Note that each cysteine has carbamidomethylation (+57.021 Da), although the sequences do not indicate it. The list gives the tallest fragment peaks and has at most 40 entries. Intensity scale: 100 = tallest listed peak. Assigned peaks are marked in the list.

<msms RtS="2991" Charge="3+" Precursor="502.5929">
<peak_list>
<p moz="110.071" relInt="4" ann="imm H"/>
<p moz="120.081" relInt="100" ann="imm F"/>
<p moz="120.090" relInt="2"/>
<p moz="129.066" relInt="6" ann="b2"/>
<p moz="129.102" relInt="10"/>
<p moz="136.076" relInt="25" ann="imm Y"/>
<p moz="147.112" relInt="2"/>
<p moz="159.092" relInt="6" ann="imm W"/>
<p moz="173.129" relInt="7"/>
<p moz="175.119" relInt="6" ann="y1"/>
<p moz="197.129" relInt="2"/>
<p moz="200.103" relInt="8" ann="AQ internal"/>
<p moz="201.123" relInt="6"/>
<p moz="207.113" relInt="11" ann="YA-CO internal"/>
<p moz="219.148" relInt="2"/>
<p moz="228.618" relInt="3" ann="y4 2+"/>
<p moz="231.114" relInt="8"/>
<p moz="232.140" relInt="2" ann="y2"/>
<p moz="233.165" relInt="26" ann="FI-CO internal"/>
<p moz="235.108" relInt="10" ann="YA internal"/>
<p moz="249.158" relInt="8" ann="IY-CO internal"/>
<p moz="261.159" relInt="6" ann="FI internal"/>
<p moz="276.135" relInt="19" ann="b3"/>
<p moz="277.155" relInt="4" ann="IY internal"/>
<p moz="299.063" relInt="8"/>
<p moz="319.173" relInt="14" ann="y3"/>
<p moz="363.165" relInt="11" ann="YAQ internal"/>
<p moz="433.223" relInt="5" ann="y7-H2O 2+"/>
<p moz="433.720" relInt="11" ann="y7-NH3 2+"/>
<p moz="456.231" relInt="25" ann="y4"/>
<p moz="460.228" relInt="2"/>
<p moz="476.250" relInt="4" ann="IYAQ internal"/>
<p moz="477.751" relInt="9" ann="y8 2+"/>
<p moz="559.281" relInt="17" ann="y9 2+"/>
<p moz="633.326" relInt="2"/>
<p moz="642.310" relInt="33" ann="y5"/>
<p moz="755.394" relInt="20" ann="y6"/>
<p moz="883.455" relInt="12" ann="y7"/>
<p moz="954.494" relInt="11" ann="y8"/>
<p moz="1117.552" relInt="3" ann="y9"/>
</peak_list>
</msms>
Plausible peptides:
1. GAFIYAQLWHSGR - 0.99
Elemental formula: C71H100N20O17; Intensity explained: 89%; Bonds covered: 11 of 12; Residues whose order the peaks leave open: G1-A2

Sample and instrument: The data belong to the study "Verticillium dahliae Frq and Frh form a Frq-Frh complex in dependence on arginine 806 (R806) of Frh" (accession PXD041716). Organism: Verticillium dahliae JR2. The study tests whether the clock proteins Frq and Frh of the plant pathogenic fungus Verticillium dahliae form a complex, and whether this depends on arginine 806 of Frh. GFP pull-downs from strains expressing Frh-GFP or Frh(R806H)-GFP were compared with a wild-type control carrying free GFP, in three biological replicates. Experimental condition: strain: JR2; material: mycelium; medium: simulated xylem medium (liquid); time: 2 days. Protease used: trypsin. Instrument: Q Exactive HF, HCD.